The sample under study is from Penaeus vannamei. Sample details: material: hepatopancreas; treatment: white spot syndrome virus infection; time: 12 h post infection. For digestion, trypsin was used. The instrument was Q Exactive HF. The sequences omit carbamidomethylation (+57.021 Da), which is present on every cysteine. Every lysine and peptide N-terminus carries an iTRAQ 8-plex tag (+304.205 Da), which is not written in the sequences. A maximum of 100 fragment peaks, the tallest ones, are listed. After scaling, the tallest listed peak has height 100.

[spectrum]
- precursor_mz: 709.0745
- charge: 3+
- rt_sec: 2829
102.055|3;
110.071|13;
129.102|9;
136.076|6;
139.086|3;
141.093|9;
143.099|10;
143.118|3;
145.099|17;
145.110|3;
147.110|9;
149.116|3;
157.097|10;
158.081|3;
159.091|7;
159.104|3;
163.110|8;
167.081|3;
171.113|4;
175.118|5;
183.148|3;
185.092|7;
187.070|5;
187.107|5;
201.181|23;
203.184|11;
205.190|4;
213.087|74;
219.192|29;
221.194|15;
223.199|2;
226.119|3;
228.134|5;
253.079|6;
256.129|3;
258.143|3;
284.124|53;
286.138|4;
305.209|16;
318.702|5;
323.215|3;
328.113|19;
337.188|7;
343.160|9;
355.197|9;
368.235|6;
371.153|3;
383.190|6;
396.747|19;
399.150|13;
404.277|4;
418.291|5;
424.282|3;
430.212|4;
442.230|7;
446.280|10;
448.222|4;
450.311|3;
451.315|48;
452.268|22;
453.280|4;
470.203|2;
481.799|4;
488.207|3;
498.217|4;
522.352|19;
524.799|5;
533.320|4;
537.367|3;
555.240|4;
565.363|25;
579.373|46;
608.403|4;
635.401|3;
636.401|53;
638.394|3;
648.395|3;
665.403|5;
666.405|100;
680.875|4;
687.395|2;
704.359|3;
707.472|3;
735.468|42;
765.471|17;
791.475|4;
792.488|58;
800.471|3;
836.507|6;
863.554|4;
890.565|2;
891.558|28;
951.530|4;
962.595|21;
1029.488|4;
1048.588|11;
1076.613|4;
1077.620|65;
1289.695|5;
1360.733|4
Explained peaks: y4 at 666.405, internal-DP at 213.087, b8 at 1077.620, b5 at 792.488, internal-ADP at 284.124, b3 at 636.401, y1 at 451.315, y3 at 579.373, b4 at 735.468, b6 at 891.558, b2 at 565.363, b7 at 962.595, internal-DPD at 328.113, y2 at 522.352, y5 at 765.471, tag ion at 305.209, internal-ADPD at 399.150, y8 at 1048.588, internal-VG at 157.097, internal-GVAD at 343.160, internal-VG-CO at 129.102, internal-DP-CO at 185.092, y6 at 836.507, internal-VADP at 383.190, b10 at 1289.695, internal-VS at 187.107, internal-AVG at 228.134, y8++ at 524.799, internal-AD at 187.070, y7 at 951.530, b11 at 1360.733, internal-AV at 171.113, internal-VAD at 286.138, a3 at 608.403, y4-H2O at 648.395, internal-AV-CO at 143.118, internal-AVS at 258.143, a1 at 424.282, a4 at 707.472, a2 at 537.367
What it could be:
  FLAVGVADPDAVSGAK, very strong, 99%
Modifications: only the fixed ones | Chemical formula: C82[13C]14H157N23[15N]2O28 | Share of listed intensity explained: 68% | Backbone bonds with an ion: 14 of 15 | From protein: Fibronectin type-III domain-containing protein (C7M84_009145, A0A3R7PHX2) | Position in protein: 1878-1893 | Neutral mass: 2124.202 Da